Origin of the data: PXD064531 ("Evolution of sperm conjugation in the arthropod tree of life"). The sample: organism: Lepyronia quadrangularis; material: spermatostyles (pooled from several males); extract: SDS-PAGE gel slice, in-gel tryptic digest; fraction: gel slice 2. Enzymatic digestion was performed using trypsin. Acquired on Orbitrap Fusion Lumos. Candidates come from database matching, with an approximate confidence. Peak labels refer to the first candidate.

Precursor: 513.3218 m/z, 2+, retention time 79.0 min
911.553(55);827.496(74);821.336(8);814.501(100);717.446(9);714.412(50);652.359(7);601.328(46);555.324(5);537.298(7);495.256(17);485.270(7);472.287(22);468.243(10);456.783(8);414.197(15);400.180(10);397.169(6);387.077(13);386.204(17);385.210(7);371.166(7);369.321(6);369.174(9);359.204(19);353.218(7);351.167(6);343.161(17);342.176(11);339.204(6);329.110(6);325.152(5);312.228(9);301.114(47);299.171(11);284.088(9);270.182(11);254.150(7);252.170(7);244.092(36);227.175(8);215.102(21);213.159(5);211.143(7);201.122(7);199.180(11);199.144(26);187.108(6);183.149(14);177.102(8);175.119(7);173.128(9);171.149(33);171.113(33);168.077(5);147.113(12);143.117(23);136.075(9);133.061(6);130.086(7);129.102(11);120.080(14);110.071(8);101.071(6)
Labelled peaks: y1 (175.119); y3 (359.204); y4 (472.287); y5 (601.328); y6 (714.412); y7 (827.496); b2 (199.144); b3 (312.228); y3-NH3 (342.176); a2 (171.149)
Best hit: VVLIEIPSR, 0.99
PTMs: none
Theoretical neutral mass: 1024.6281 Da
Explained intensity: 29%
Backbone bonds with an ion: 6 of 8
Neutral mass: 1024.629 Da
Order not shown by the fragments: P7-S8